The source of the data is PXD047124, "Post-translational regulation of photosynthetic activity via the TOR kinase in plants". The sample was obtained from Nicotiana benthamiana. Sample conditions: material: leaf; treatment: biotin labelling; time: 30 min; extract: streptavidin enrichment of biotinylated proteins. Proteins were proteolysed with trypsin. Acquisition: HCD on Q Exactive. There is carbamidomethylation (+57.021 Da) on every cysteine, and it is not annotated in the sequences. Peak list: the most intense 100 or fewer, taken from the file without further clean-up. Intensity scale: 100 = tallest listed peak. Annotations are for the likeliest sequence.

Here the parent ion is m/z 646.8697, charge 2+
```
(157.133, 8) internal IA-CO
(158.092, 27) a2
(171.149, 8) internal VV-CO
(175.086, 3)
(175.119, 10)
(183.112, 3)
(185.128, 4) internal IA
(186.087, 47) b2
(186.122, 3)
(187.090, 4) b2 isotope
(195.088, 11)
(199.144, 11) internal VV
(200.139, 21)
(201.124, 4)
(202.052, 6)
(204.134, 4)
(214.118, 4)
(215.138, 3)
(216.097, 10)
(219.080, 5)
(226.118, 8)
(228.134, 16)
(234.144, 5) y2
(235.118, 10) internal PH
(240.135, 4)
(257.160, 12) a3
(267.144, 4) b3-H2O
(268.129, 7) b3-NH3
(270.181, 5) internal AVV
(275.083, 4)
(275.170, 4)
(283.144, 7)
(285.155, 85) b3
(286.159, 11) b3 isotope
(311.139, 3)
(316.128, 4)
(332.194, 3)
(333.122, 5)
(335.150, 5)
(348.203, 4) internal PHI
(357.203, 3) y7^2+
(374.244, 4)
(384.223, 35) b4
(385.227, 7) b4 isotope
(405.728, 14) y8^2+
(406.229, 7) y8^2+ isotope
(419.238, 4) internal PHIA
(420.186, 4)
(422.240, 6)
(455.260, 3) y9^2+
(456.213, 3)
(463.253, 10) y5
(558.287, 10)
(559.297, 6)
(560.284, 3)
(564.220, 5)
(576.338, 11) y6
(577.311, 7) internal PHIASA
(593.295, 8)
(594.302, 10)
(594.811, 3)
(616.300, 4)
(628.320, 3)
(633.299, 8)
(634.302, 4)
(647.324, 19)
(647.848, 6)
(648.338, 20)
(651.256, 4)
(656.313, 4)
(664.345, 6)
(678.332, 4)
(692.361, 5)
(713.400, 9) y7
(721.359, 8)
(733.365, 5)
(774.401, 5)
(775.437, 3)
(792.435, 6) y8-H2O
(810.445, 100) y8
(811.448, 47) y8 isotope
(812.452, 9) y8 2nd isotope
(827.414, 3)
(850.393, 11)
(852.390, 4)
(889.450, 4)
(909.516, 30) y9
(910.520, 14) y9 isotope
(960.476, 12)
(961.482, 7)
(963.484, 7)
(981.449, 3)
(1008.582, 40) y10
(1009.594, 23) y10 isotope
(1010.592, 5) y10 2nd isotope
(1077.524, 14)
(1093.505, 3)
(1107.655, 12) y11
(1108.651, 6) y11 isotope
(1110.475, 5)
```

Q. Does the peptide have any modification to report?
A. No modification to report.

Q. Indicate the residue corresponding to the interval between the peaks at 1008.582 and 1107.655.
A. The gap equals 99.073 and corresponds to valine (V), which has a residue mass of 99.068.

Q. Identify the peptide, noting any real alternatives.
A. NAVVVPHIASASK
How sure: 0.99
Alternative assignments: none in contention

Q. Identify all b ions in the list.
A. b2, b3 and b4.

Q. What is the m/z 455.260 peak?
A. The annotation at m/z 455.260 is y9^2+, which stands for the last 9 residues (VPHIASASK), charge 2+.

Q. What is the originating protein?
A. glycerate dehydrogenase (LOC104231464, A0A1U7X7A4, Nicotiana sylvestris), residues 314 to 326; the same sequence is also encoded elsewhere (other genes: 2).